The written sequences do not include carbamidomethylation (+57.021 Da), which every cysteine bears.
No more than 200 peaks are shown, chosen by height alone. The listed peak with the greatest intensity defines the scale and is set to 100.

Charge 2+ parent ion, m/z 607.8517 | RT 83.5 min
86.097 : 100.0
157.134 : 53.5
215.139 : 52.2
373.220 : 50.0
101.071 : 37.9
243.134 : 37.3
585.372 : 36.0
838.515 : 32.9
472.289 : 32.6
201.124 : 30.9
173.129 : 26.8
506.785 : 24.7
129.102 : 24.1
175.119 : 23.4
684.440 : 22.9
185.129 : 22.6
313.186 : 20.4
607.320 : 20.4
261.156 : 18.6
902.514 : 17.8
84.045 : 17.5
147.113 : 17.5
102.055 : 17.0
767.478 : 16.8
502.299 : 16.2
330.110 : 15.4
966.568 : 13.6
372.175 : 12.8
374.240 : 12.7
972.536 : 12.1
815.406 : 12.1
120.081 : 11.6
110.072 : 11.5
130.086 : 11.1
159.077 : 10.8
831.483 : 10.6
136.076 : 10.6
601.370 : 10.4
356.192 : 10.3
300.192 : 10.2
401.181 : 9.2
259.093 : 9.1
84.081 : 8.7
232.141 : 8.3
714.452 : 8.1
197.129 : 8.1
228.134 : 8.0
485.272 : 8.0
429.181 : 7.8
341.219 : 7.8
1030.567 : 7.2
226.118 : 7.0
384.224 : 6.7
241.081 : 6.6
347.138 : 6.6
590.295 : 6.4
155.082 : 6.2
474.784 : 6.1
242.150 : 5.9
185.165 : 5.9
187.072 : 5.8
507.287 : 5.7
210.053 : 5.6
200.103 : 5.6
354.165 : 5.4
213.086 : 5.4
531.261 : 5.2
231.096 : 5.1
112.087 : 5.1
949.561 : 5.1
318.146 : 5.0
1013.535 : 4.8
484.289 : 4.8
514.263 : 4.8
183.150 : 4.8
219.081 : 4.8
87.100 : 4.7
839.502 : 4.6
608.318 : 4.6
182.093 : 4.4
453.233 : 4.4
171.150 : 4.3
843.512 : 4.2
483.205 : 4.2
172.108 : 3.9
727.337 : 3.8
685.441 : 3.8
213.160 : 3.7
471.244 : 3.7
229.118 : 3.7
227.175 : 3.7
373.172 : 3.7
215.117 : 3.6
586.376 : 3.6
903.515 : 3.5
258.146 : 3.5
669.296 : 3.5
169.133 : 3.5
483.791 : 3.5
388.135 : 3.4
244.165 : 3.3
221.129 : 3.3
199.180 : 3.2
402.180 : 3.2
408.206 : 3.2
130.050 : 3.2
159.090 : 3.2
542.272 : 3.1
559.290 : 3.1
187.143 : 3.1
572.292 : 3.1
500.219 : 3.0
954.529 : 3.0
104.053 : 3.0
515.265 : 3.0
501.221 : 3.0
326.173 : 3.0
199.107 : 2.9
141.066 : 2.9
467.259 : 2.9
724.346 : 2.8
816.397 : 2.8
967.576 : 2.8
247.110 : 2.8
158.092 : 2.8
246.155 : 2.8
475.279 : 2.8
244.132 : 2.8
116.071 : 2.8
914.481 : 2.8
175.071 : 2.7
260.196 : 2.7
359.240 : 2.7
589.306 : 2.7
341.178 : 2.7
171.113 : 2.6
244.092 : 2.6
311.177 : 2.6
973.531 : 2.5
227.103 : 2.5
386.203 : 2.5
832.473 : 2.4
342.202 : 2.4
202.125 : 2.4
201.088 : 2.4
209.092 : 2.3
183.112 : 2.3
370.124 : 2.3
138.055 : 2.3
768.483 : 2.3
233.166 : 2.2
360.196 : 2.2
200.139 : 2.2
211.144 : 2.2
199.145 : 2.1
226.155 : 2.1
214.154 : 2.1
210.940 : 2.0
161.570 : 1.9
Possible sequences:
  AIQAM[+15.9949]VIVPTR	99%
Theoretical neutral mass: 1213.6853 Da | Precursor mass error: +2.9 ppm | Explained intensity: 42% | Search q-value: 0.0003 | From protein: ATP-dependent RNA helicase cgh-1 (cgh-1, Q95YF3) | Stretches of unproven order: A1-I2, P9-T10
Peak assignments: imm. L/I 86.097; a2 157.134; y3 373.220; imm. Q 101.071; y5 585.372; y8-CH4SO 838.515; y4 472.289; y9-H2O++ 506.785; y1 175.119; y6 684.440; b2 185.129; b3 313.186; y8 902.514; imm. Q-NH3 84.045; y7-CH4SO 767.478; y7 831.483; y3-NH3 356.192; y9 1030.567; b4 384.224; int(QAM[+15.9949]) 347.138; y9-H2O++ iso1 507.287; b5 531.261; imm. R-NH3 112.087; int(AM[+15.9949]V) 318.146; imm. L/I iso1 87.100; y6 iso1 685.441; y5 iso1 586.376; y8 iso1 903.515; imm. M 104.053; b5-CH4SO 467.259; y1-NH3 158.092; y7-CH4SO iso1 768.483; int(M[+15.9949]VI) 360.196
Likely interfering peptide: LEEELVQINK/2 at m/z 607.84, with y1 147.113; b2 243.134; y2 261.156; b3 372.175; y3 374.240; b4 501.221; y4 502.299; y5 601.370; y6 714.452; y8 972.536

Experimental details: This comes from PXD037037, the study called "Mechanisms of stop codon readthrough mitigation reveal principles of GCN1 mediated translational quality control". The study's record names Caenorhabditis elegans and Homo sapiens. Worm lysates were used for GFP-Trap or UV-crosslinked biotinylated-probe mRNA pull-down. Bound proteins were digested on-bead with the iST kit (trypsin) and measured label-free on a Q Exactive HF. The protein sample was treated with trypsin for digestion. Acquired on Q Exactive HF with HCD.